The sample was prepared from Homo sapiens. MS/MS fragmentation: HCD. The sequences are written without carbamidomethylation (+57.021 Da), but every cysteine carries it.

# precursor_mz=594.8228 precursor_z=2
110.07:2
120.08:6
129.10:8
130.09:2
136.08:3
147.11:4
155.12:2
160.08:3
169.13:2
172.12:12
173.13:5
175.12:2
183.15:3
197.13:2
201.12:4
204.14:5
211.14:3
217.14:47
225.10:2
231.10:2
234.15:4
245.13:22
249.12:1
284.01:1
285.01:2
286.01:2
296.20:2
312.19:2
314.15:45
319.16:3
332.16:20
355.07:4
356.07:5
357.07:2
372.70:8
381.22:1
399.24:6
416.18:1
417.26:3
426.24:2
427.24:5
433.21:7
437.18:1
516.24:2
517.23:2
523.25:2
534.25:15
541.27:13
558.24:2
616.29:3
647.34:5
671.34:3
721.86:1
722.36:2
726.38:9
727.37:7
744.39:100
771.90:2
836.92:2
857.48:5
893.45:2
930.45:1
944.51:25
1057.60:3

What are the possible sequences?
MLSIPLTNDGK
How sure: almost certain
Lower-ranked matches: none found

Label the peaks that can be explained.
[(744.39, "y7"), (217.14, "a2"), (314.15, "b3-H2O"), (944.51, "y9"), (245.13, "b2"), (332.16, "b3"), (534.25, "y5"), (541.27, "internal PLTND"), (726.38, "y7-H2O"), (129.10, "y1-H2O"), (372.70, "y7(2+)"), (727.37, "y7-NH3"), (433.21, "y4"), (647.34, "y6"), (173.13, "internal LS-CO"), (204.14, "y2"), (857.48, "y8"), (427.24, "b4-H2O"), (201.12, "internal LS"), (147.11, "y1"), (211.14, "internal IP"), (183.15, "internal IP-CO"), (319.16, "y3"), (1057.60, "y10"), (130.09, "y1-NH3"), (426.24, "internal PLTN"), (312.19, "internal PLT"), (517.23, "y5-NH3"), (516.24, "y5-H2O"), (416.18, "y4-NH3")]

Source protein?
DCC-interacting protein 13-beta (APPL2, Q8NEU8), residues 629 to 639.

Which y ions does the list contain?
y1, y2, y3, y4, y5, y6, y7, y8, y9 and y10.

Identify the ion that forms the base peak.
The identity of the m/z 744.39 peak is y7: the last 7 residues (PLTNDGK), charge 1+.

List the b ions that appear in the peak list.
b2 and b3.